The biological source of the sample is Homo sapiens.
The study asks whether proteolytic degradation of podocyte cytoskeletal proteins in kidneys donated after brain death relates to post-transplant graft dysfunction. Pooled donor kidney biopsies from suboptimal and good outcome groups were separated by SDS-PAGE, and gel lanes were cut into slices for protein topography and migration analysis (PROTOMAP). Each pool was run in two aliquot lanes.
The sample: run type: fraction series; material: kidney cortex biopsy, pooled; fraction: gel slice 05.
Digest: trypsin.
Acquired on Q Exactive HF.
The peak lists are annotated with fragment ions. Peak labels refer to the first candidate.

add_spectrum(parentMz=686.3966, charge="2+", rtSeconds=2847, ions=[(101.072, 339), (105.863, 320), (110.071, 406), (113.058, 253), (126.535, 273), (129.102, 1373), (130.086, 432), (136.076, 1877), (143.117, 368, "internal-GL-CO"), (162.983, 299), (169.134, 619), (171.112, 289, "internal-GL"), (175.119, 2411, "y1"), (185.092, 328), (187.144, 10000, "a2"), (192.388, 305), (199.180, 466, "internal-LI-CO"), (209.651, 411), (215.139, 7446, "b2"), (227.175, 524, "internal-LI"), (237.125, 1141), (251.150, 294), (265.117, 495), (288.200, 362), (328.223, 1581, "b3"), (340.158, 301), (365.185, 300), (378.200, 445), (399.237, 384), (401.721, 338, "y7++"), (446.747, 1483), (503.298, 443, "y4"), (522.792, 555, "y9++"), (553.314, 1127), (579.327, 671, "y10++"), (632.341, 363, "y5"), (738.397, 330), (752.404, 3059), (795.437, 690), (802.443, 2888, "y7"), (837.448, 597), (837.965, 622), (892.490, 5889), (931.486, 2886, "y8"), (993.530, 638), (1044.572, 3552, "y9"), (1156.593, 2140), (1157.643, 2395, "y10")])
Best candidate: TLILEGLEKAER 0.99
PTMs: none
Chemical formula: C60H106N16O20
Theoretical neutral mass: 1370.7769 Da
Bonds covered: 7 of 11
Source protein: von Willebrand factor A domain-containing protein 8 (VWA8, A3KMH1)
Position in protein: 172-183
Residues whose order the peaks leave open: T1-L2, G6-L7, K9-E11